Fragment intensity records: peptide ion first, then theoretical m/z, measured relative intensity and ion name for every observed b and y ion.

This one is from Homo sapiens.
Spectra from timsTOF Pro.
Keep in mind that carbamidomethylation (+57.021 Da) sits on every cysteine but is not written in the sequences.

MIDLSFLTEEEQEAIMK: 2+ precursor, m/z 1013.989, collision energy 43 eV
278.153 257 y(2)
560.275 217 b(5)
591.317 238 y(5)
820.427 999 b(7)
848.418 217 y(7)
1179.560 438 b(10)
1207.551 250 y(10)
1467.704 247 y(12)

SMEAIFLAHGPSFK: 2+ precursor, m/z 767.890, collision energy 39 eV
348.122 999 b(3)
419.159 411 b(4)
478.266 182 y(4)
532.244 764 b(5)
535.287 630 y(5)
672.346 561 y(6)
679.312 673 b(6)
743.383 935 y(7)
792.396 588 b(7)
856.468 849 y(8)
863.433 299 b(8)
1000.492 155 b(9)
1003.536 427 y(9)
1057.514 353 b(10)
1116.620 700 y(10)
1187.657 353 y(11)
1316.700 406 y(12)
1388.667 320 b(13)

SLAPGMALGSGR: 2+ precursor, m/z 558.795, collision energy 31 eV
201.123 630 b(2)
232.140 829 y(2)
376.194 648 y(4)
489.278 484 y(5)
560.315 672 y(6)
628.312 369 b(7)
691.356 654 y(7)
741.396 54 b(8)
748.377 999 y(8)
845.430 818 y(9)
885.450 139 b(10)
916.467 430 y(10)